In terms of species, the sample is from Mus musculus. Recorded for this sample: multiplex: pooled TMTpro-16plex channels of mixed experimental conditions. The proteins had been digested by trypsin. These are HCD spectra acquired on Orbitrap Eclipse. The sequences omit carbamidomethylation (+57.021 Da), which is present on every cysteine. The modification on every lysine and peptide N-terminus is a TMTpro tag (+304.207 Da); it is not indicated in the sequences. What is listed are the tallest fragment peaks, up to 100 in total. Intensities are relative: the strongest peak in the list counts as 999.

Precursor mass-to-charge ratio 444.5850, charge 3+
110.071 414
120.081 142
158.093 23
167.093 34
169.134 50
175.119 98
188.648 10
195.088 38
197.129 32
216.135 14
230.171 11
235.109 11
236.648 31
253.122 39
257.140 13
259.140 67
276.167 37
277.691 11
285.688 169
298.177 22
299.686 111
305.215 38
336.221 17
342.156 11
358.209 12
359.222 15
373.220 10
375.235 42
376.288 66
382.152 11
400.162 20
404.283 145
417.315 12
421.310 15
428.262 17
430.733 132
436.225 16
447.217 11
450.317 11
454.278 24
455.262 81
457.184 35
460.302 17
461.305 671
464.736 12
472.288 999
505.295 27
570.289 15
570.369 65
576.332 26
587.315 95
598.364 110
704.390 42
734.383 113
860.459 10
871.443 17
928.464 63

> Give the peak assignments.
110.071 imm(H), 120.081 imm(F), 158.093 y1-NH3, 167.093 int. GH-CO, 169.134 int. PV-CO, 175.119 y1, 195.088 int. GH, 197.129 int. PV, 236.648 y4²⁺, 259.140 y2-NH3, 276.167 y2, 298.177 int. PVT, 299.686 b3²⁺, 305.215 tag ion, 342.156 int. GHF, 358.209 y3-NH3, 373.220 b4²⁺, 375.235 y3, 376.288 a1, 400.162 int. HFD, 404.283 b1, 430.733 b5²⁺, 436.225 y7²⁺, 454.278 y4-H2O, 455.262 y4-NH3, 457.184 int. GHFD, 461.305 b2, 464.736 y8²⁺, 472.288 y4, 570.289 y5-NH3, 570.369 a3, 587.315 y5, 598.364 b3, 734.383 y6, 860.459 b5, 871.443 y7, 928.464 y8

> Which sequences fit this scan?
VGHFDPVTR, 0.99

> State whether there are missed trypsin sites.
Zero.

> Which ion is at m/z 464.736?
The peak at m/z 464.736 comes from y8²⁺, that is, the last 8 residues (GHFDPVTR), charge 2+.

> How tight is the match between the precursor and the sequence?
The calculated m/z equals 444.5846; accordingly, the error equals +1.0 ppm.

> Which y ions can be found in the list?
y1, y2, y3, y4, y5, y6, y7 and y8.